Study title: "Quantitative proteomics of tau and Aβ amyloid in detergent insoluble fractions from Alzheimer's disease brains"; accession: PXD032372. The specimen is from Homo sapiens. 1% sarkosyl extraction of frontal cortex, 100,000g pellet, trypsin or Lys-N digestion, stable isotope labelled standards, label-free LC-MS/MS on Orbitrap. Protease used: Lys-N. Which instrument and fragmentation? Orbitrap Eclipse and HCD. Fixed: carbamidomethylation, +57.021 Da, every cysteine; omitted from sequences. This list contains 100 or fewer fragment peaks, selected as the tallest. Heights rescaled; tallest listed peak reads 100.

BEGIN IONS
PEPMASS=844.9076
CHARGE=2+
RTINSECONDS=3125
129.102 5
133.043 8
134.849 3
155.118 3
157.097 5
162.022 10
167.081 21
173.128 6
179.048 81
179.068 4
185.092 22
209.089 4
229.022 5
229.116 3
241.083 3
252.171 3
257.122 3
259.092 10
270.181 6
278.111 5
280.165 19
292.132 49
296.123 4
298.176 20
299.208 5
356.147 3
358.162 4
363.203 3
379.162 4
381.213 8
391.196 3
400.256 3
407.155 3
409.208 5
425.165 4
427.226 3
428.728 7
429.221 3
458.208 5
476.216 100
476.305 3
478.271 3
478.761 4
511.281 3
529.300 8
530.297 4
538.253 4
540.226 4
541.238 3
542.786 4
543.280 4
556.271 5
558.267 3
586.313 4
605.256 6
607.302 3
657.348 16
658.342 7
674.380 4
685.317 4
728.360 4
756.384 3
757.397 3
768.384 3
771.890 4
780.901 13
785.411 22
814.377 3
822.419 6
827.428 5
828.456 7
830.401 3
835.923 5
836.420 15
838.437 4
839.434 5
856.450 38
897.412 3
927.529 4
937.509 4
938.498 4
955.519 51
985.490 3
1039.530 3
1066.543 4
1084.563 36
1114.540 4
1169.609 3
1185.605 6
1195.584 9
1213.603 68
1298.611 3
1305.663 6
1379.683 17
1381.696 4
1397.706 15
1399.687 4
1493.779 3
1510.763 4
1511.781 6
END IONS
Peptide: KAVTEGAQAVEEPSIC
Posterior probability: 99%
Formula: C70H117N19O27S; Intensity explained: 75%; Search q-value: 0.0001; Taxon: Homo sapiens; Measured neutral mass: 1687.801 Da
Peak annotations:
- y4, 476.22
- y1, 179.05
- b12, 1213.60
- b10, 955.52
- y2, 292.13
- b9, 856.45
- b11, 1084.56
- PS internal, 185.09
- b8, 785.41
- PS-H2O internal, 167.08
- PSI internal, 298.18
- PSI-H2O internal, 280.17
- b14-H2O, 1379.68
- b7, 657.35
- b14, 1397.71
- EE internal, 259.09
- b12-H2O, 1195.58
- Imm-C(cam), 133.04
- b5, 529.30
- a9, 828.46
- b9++, 428.73
- a12, 1185.61
- y5, 605.26
- y4-H2O, 458.21
- PS-CO internal, 157.10
- b3, 299.21
- b9-NH3, 839.43
- b10-NH3, 938.50
- b11++, 542.79
- b10-H2O, 937.51
- b9-H2O, 838.44
- a10, 927.53
- b6, 586.31
- b15, 1510.76
- y3, 379.16
- b11-H2O, 1066.54
- VEE internal, 358.16
- GAQ internal, 257.12
- b12++, 607.30
- b4, 400.26
- b8-NH3, 768.38
- EEP internal, 356.15
- b5-H2O, 511.28
- b10++, 478.27
- EE-H2O internal, 241.08
- VE internal, 229.12